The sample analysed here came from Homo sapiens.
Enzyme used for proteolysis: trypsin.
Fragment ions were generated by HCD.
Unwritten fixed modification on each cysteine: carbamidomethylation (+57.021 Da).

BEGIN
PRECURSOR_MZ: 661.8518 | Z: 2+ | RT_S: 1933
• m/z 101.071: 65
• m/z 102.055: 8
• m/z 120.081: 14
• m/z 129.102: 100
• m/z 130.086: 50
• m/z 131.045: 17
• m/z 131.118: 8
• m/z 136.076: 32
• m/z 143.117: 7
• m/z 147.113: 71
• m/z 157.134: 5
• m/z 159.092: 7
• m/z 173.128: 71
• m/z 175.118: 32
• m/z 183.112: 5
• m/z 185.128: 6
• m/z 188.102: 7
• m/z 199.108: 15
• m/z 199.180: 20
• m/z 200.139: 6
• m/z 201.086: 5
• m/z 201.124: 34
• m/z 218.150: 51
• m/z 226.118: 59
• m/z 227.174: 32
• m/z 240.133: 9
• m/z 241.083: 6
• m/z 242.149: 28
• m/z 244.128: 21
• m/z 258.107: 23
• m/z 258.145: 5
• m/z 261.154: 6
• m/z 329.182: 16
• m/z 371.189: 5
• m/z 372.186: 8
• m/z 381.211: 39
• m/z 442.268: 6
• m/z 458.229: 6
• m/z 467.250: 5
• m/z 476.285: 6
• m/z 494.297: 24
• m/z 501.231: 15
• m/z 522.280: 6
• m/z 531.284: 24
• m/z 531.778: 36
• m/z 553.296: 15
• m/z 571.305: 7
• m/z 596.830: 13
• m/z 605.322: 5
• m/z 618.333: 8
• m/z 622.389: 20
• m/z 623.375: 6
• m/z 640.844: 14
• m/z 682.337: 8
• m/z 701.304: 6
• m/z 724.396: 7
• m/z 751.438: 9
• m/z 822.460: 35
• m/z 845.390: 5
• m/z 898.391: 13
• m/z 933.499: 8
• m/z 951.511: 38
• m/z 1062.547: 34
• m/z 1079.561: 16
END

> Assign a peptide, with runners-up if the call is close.
[+43.0058]-SLQEAEKLYAK (0.99)

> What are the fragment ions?
147.113 is y1, 218.150 is y2, 381.211 is y3, 494.297 is y4, 622.389 is y5, 751.438 is y6, 822.460 is y7, 951.511 is y8, 1079.561 is y9, 596.830 is y10++, 131.045 is b1, 244.128 is b2, 372.186 is b3, 501.231 is b4, 701.304 is b6, 129.102 is y1-H2O, 130.086 is y1-NH3, 200.139 is y2-H2O, 201.124 is y2-NH3, 476.285 is y4-H2O, 933.499 is y8-H2O, 467.250 is y8-H2O++, 1062.547 is y9-NH3, 531.284 is y9-H2O++, 531.778 is y9-NH3++, 226.118 is b2-H2O, 201.086 is int. EA, 240.133 is int. EK-H2O, 242.149 is int. LQ, 258.107 is int. QE, 258.145 is int. EK, 329.182 is int. AEK, 371.189 is int. LQE, 442.268 is int. AEKL, 101.071 is immonium Q, 102.055 is immonium E, 136.076 is immonium Y

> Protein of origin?
BRO1 domain-containing protein BROX (BROX, Q5VW32), residues 273 to 283.